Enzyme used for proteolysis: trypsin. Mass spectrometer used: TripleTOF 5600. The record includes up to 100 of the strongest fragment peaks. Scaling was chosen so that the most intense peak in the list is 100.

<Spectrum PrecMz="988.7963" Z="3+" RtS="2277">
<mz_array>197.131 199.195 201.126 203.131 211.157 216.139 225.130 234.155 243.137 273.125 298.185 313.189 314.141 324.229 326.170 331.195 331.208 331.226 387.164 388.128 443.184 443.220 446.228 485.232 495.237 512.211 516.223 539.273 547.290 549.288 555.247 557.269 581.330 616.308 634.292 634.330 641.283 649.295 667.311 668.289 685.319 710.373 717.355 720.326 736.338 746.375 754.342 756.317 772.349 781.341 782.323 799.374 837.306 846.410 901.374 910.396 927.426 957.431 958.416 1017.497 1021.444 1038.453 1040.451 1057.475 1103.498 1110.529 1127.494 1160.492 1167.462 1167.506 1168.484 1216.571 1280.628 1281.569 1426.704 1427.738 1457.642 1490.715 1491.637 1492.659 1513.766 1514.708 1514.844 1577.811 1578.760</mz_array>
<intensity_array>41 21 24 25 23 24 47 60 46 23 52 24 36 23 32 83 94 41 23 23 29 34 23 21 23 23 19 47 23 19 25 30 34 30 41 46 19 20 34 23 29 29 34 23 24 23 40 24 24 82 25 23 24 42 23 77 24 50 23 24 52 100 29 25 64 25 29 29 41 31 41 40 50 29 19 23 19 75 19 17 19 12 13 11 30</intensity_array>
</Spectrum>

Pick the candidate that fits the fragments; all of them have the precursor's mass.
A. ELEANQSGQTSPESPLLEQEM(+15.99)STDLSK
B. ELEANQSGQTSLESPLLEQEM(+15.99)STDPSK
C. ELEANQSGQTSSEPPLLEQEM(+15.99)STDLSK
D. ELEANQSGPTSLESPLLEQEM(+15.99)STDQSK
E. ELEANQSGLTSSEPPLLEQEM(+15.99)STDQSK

Choice B (ELEANQSGQTSLESPLLEQEM(+15.99)STDPSK). Tally of matched b and y ions: 6 for A, 15 for B, 6 for C, 5 for D and 5 for E.

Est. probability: 0.99
Interpreted peaks: 234.155 is y2 | 331.195 is y3 | 446.228 is y4 | 547.290 is y5 | 634.292 is y6 | 781.341 is y7 | 910.396 is y8 | 1038.453 is y9 | 1167.462 is y10 | 1490.715 is y13 | 243.137 is b2 | 443.220 is b4 | 557.269 is b5 | 685.319 is b6 | 772.349 is b7 | 957.431 is b9 | 216.139 is y2-H2O | 313.189 is y3-H2O | 616.308 is y6-H2O | 717.355 is y7-CH4SO | 1021.444 is y9-NH3 | 1103.498 is y10-CH4SO | 1216.571 is y11-CH4SO | 1426.704 is y13-CH4SO | 1513.766 is y14-CH4SO | 225.130 is b2-H2O | 667.311 is b6-H2O | 668.289 is b6-NH3 | 754.342 is b7-H2O | 1040.451 is b10-H2O | 1127.494 is b11-H2O | 1457.642 is b14-NH3 | 273.125 is int. QSG | 314.141 is int. ESP | 324.229 is int. PLL | 387.164 is int. NQSG | 581.330 is int. PLLEQ | 710.373 is int. PLLEQE | 1168.484 is y10 isotope